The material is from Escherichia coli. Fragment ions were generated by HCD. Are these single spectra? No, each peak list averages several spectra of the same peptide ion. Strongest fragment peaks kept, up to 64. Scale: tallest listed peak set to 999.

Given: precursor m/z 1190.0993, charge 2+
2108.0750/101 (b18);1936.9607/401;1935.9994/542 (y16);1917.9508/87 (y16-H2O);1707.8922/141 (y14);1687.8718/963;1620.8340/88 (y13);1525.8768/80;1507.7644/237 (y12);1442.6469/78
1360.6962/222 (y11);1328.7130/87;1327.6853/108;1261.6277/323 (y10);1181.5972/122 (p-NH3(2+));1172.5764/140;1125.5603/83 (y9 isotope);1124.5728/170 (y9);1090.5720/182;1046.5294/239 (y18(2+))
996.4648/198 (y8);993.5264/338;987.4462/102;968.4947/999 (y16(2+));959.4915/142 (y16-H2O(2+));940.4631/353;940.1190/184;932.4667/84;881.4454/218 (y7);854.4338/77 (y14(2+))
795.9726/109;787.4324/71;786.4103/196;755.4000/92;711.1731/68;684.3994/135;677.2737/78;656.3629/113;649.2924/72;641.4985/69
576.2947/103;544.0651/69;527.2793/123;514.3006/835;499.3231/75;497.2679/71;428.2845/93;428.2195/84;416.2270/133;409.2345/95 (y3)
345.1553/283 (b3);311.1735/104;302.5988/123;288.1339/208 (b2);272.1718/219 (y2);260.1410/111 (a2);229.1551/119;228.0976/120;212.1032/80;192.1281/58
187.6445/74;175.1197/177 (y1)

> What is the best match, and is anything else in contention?
1) TWGVPMSLFVHKDTEELHPR (99%)

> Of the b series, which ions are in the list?
b2, b3 and b18.

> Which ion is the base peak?
For m/z 968.4947, the assignment is y16(2+): the last 16 residues (PMSLFVHKDTEELHPR), charge 2+.